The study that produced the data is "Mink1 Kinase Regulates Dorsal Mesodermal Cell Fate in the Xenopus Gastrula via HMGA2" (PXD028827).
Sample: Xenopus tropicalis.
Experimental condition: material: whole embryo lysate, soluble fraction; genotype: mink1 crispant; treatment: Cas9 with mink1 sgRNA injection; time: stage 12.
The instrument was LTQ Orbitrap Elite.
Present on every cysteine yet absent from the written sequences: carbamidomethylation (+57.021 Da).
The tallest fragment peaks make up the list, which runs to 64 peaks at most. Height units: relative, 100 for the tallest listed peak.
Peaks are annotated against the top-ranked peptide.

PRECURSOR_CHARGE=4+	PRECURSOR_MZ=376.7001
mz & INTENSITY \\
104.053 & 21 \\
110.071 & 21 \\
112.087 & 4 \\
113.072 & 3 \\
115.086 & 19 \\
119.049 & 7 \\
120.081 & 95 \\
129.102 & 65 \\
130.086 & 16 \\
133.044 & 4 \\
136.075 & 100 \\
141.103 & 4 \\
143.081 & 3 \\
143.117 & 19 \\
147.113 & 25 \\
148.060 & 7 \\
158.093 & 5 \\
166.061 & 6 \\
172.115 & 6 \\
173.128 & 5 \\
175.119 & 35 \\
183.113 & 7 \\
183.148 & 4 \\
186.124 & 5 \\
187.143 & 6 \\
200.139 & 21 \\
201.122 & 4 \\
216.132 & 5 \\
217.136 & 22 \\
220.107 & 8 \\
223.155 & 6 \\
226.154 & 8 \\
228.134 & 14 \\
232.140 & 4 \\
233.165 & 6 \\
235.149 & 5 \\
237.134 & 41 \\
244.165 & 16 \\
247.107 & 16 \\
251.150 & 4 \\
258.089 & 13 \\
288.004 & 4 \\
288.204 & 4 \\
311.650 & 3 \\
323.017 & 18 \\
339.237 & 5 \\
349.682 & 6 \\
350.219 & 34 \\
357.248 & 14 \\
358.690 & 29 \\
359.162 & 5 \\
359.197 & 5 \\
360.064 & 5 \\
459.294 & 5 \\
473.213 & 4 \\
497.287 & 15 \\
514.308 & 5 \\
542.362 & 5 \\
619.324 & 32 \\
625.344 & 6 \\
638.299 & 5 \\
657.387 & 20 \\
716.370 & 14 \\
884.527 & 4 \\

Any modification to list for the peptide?
No, there is none to report.

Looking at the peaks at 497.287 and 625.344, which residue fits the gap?
The gap comes to 128.057. The residue that fits is glutamine (Q), residue mass 128.059.

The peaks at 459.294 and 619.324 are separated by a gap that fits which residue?
The observed gap, 160.030, agrees with the residue mass of cysteine (C) with carbamidomethylation, 160.031.

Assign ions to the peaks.
y1 +K 147.113, y2 +P 244.165, y4 +SK 459.294, y5 +C 619.324, y6 +P 716.370, y6^2+ 358.690, b2 +VH 237.134, b3 +L 350.219, b4 +F 497.287, b5 +Q 625.344, y1-18 129.102, y1-17 130.086, y2-18 226.154, y6-18^2+ 349.682, int. SK 216.132, int. HL-28 223.155, int. HL 251.150, int. PC 258.089, int. PCSK 473.213, imm. H 110.071, imm. F 120.081, imm. C(cam) 133.044, imm. Y 136.075, y6^2+ 13C 359.197

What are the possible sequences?
1. VHLFQYPCSKPK (almost certain, 99%)